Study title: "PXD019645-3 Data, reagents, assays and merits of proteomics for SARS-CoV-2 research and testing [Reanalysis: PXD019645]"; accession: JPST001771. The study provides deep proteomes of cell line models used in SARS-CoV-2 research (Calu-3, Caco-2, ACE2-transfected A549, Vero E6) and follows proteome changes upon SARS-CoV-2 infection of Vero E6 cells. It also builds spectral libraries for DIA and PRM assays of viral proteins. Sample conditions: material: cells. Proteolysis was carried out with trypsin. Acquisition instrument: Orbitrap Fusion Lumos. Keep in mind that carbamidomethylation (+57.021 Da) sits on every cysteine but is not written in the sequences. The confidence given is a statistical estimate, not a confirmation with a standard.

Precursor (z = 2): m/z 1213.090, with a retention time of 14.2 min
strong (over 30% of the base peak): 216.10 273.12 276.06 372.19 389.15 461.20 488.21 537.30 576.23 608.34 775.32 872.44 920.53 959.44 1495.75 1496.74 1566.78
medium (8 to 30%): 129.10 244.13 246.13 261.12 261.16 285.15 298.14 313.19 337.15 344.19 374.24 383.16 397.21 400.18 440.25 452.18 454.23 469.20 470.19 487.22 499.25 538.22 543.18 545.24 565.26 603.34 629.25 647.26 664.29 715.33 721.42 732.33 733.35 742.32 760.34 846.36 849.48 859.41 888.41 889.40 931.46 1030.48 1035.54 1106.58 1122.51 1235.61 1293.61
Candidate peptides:
  SQGVDCLVAPYEADAQLAYLNK: 0.99
Chemical formula: C106H165N27O36S
Theoretical neutral mass: 2424.1631 Da
Explained intensity: 62%
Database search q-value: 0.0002
Neutral mass: 2424.165 Da
Order not shown by the fragments: S1-Q2, P10-Y11, N21-K22
Fragment matches: 261.16 is y2 +NK, 374.24 is y3 +L, 537.30 is y4 +Y, 608.34 is y5 +A, 721.42 is y6 +L, 849.48 is y7 +Q, 920.53 is y8 +A, 1035.54 is y9 +D, 1106.58 is y10 +A, 1235.61 is y11 +E, 1495.75 is y13 +PY, 1566.78 is y14 +A, 216.10 is b2 +SQ, 273.12 is b3 +G, 372.19 is b4 +V, 487.22 is b5 +D, 647.26 is b6 +C, 760.34 is b7 +L, 859.41 is b8 +V, 129.10 is y1-H2O, 244.13 is y2-NH3, 469.20 is b5-H2O, 470.19 is b5-NH3, 629.25 is b6-H2O, 742.32 is b7-H2O, 344.19 is a4, 732.33 is a7, 261.12 is int PY, 276.06 is int DC, 285.15 is int QGV, 313.19 is int AQL, 400.18 is int QGVD, 461.20 is int APYE, 488.21 is int VDCL, 576.23 is int PYEAD, 1496.74 is y13 isotope